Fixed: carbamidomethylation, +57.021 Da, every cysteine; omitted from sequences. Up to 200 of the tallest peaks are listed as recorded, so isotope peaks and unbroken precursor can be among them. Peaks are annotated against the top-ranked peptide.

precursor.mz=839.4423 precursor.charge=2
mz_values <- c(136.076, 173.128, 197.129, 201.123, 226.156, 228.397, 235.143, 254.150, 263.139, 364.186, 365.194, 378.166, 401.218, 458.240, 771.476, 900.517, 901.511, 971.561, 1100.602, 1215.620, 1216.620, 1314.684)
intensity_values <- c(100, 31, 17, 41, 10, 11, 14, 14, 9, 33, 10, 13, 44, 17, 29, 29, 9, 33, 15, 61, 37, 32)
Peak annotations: 771.476 is y7 | 900.517 is y8 | 971.561 is y9 | 1100.602 is y10 | 1215.620 is y11 | 1314.684 is y12 | 201.123 is b2 | 364.186 is b3 | 173.128 is a2 | 235.143 is int. YV-CO | 263.139 is int. YV | 378.166 is int. YVD | 136.076 is immonium Y | 1216.620 is y11 iso1
Assignment: SLYVDEAEVEAAILR
Reliability: 99%
Close rivals: -
Chemical formula: C74H120N18O26
Protein match: ArsR family/SAM-dependent transcriptional regulator (CCNA_02225, A0A0H3C9V6)
Position in protein: 132-146
Order taken from the database: S1-L2, V9-R15

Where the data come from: Organism: Caulobacter vibrioides. Recorded for this sample: strain: NA1000 derivative; material: cells; extract: anti-FLAG co-immunoprecipitation after formaldehyde crosslinking. The proteins underwent trypsin digestion. Instrument used: Q Exactive Plus. Fragmentation used: HCD.